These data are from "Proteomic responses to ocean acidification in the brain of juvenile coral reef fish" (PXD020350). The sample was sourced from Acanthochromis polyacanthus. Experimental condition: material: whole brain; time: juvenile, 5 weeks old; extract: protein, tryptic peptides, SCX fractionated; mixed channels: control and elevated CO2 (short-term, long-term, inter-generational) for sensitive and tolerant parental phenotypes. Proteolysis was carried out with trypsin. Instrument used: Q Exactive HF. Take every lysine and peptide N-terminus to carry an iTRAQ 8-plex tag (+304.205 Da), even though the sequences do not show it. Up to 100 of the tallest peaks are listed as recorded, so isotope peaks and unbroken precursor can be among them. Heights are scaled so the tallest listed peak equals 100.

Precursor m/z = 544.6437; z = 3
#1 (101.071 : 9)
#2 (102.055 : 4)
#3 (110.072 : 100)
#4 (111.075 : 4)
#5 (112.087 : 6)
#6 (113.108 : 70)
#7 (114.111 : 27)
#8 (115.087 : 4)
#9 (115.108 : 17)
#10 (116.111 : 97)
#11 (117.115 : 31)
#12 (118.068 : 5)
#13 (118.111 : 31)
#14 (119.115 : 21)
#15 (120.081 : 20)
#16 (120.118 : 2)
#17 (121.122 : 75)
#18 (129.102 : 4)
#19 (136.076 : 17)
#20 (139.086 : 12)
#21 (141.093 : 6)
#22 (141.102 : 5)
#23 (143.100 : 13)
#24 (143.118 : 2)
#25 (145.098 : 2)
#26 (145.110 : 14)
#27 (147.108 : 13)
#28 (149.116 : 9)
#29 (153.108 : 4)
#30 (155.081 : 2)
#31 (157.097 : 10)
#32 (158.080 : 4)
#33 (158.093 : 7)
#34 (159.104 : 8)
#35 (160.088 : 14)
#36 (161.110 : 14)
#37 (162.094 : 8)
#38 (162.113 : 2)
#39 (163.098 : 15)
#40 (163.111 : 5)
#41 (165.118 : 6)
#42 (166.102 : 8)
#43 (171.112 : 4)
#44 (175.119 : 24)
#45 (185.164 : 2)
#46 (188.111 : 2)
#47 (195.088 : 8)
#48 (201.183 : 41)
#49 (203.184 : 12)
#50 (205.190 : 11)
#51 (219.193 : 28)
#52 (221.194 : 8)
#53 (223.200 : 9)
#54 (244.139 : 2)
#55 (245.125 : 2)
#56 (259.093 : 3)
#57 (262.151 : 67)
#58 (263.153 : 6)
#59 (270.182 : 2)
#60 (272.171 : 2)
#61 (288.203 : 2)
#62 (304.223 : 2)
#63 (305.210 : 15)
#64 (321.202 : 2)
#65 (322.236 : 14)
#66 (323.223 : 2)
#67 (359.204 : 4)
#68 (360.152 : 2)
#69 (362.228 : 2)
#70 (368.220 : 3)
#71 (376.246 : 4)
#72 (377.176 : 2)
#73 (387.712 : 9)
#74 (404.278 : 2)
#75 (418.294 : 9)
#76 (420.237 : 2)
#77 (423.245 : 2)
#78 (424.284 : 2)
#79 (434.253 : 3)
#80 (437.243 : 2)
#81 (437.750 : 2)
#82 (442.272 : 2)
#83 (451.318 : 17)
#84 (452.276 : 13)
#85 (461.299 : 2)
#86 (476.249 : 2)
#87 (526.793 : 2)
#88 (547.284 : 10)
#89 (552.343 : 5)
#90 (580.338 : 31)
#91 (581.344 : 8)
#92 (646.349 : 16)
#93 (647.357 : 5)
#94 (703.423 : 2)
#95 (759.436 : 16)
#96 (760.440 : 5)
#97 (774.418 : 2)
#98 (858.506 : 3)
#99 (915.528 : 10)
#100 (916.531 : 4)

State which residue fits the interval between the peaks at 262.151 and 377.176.
The gap comes to 115.025. The residue that fits is aspartate (D), residue mass 115.027.

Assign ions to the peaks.
y1+ +R (175.119), y2+ +S (262.151), y3+ +D (377.176), y4+ +V (476.249), y5+ +A (547.284), y6+ +V (646.349), y7+ +I (759.436), y8+ +V (858.506), y9+ +G (915.528), y10++ +H (526.793), b1+ +F (452.276), b2+ +Q (580.338), b3++ +H (359.204), b4+ +G (774.418), b4++ (387.712), b5++ +V (437.243), y1-NH3+ (158.093), y2-H2O+ (244.139), y2-NH3+ (245.125), y3-NH3+ (360.152), a1+ (424.284), a2+ (552.343), internal GV-CO (129.102), internal VA-CO (143.118), internal GV (157.097), internal VA (171.112), internal HG (195.088), internal GVI (270.182), Imm-Q (101.071), Imm-H (110.072), Imm-R-NH3 (112.087), whole tag (305.210), reporter ion (113.108), reporter ion (114.111), reporter ion (115.108), reporter ion (116.111), reporter ion (117.115), reporter ion (118.111), reporter ion (119.115), reporter ion (120.118), reporter ion (121.122), Imm-H isotope (111.075), y2+ isotope (263.153), b2+ isotope (581.344), y6+ isotope (647.357), y7+ isotope (760.440), y9+ isotope (916.531)

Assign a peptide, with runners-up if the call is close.
* FQHGVIVAVDSR (firm)